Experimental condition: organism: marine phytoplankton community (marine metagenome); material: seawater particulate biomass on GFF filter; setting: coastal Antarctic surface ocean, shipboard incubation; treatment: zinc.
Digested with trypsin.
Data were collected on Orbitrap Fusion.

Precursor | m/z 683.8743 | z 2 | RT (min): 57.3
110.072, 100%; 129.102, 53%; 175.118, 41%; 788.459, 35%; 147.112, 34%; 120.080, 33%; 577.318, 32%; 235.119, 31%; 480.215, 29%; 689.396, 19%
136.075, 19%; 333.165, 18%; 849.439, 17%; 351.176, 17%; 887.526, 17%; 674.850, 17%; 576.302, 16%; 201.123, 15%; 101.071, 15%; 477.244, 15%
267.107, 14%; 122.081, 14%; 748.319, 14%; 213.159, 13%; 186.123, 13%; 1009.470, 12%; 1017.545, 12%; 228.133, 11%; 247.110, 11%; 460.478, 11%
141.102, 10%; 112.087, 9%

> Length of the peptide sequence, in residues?
Length: 13 residues.

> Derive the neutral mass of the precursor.
The m/z less the proton mass (1.00728), all multiplied by 2, is 1365.734 Da.

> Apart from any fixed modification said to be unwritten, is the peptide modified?
Nope.

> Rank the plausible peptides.
QVHDVVLVGGSTR
Reliability: 0.99

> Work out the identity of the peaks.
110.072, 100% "imm(H)"; 129.102, 53% "n/a"; 175.118, 41% "y1"; 788.459, 35% "y8"; 147.112, 34% "n/a"; 120.080, 33% "n/a"; 577.318, 32% "n/a"; 235.119, 31% "n/a"; 480.215, 29% "b4"; 689.396, 19% "y7"
136.075, 19% "n/a"; 333.165, 18% "n/a"; 849.439, 17% "n/a"; 351.176, 17% "n/a"; 887.526, 17% "y9"; 674.850, 17% "n/a"; 576.302, 16% "y6"; 201.123, 15% "n/a"; 101.071, 15% "a1"; 477.244, 15% "y5"
267.107, 14% "n/a"; 122.081, 14% "n/a"; 748.319, 14% "n/a"; 213.159, 13% "internal-VL"; 186.123, 13% "n/a"; 1009.470, 12% "n/a"; 1017.545, 12% "n/a"; 228.133, 11% "b2"; 247.110, 11% "n/a"; 460.478, 11% "n/a"
141.102, 10% "n/a"; 112.087, 9% "imm(R-NH3)"

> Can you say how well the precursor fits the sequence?
The theoretical value, m/z 683.8755, yields a relative error of -1.8 ppm.